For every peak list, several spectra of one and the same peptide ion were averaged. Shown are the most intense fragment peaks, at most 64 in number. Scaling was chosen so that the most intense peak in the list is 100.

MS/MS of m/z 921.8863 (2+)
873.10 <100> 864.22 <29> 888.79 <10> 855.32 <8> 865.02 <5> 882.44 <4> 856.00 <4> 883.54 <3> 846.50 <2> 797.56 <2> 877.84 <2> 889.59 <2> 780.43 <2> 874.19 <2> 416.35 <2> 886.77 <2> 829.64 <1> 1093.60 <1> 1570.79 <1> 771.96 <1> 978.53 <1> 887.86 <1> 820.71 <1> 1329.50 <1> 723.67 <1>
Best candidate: NANSSFES[Phospho]EHEDLKR, 0.65; NANS[Phospho]SFESEHEDLKR, 0.15; NANSS[Phospho]FESEHEDLKR, 0.15
Same sequence; the site is what is uncertain.
Fragment annotation, assuming the first:
m/z 873.10: prec-H3PO4++
m/z 856.00: y(14)-H2O++
m/z 797.56: y(6)+
m/z 416.35: y(3)+
m/z 1570.79: b(14)-H3PO4+
m/z 1329.50: b(12)-H3PO4+

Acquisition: Origin (species): Plasmodium falciparum. These are CID spectra. Fragment masses are of low resolution, good to about 0.5 m/z.